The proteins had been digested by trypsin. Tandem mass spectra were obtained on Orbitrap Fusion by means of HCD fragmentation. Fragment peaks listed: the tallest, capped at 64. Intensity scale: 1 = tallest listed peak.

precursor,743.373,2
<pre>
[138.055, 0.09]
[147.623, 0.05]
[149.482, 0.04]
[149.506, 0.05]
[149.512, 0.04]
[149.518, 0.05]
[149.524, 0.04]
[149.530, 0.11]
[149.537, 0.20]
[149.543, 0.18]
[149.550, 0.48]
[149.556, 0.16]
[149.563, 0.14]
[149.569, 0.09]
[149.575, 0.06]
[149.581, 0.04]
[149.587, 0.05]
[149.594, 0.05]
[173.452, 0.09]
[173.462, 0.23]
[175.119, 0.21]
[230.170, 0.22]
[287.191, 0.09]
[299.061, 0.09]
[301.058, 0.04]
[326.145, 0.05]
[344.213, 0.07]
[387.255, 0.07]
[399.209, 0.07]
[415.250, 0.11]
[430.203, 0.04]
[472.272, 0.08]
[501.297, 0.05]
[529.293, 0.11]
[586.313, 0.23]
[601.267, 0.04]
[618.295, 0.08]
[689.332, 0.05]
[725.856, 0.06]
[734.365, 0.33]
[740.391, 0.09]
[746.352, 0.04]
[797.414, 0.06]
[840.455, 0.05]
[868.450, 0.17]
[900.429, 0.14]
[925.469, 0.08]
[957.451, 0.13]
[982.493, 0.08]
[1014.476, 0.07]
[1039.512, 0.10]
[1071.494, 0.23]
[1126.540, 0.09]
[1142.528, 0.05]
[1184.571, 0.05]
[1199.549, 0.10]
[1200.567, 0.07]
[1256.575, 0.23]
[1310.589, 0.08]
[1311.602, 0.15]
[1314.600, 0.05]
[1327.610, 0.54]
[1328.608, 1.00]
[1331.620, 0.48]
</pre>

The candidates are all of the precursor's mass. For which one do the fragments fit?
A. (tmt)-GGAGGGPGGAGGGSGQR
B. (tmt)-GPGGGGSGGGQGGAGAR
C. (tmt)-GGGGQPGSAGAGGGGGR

A fits best.

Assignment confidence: almost certain
Labelled peaks: 175.12 is y1 | 230.17 is cleaved tag | 287.19 is b1 | 344.21 is b2 | 387.26 is a3 | 415.25 is b3 | 430.20 is y4-NH3 | 472.27 is b4 | 501.30 is a5 | 529.29 is b5 | 586.31 is b6 | 601.27 is y7-NH3 | 618.30 is y7 | 689.33 is y8 | 734.37 is p-H2O^2+ | 740.39 is b8 | 746.35 is y9 | 797.41 is b9 | 840.46 is a10 | 868.45 is b10 | 900.43 is y11 | 925.47 is b11 | 957.45 is y12 | 982.49 is b12 | 1014.48 is y13 | 1039.51 is b13 | 1071.49 is y14 | 1126.54 is b14 | 1142.53 is y15 | 1199.55 is y16